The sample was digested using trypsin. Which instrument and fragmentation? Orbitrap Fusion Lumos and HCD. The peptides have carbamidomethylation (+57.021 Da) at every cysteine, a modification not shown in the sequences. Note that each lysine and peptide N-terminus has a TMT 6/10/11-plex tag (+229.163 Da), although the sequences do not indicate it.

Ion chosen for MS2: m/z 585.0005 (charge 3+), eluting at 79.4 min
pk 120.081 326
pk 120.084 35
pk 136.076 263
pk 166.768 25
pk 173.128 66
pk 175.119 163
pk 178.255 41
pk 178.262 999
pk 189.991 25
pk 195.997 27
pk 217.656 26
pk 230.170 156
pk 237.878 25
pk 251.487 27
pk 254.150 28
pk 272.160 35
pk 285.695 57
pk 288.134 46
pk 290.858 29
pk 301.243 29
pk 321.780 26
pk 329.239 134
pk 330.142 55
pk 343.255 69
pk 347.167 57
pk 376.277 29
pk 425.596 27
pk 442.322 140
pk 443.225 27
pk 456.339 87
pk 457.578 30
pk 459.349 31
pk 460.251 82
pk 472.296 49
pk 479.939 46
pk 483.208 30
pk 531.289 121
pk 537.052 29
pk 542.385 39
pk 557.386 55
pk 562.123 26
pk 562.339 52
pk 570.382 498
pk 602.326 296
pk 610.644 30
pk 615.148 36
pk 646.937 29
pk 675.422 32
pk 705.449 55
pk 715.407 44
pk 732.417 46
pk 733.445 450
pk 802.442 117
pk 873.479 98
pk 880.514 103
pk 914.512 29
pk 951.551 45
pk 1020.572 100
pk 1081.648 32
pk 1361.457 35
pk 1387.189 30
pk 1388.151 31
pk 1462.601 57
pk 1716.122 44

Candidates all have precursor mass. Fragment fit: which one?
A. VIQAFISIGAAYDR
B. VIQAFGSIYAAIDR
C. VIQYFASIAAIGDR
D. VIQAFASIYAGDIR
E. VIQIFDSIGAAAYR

C: VIQYFASIAAIGDR.

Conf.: very high
Marked peaks:
  120.081 imm F
  136.076 imm Y
  175.119 y1
  230.170 intact tag
  254.150 int ASI-18
  272.160 int ASI
  301.243 a1
  329.239 b1
  330.142 y3-17
  347.167 y3
  442.322 b2
  443.225 y4-17
  460.251 y4
  531.289 y5
  542.385 a3
  570.382 b3
  602.326 y6
  705.449 a4
  715.407 y7
  733.445 b4
  802.442 y8
  873.479 y9
  880.514 b5
  951.551 b6
  1020.572 b7-18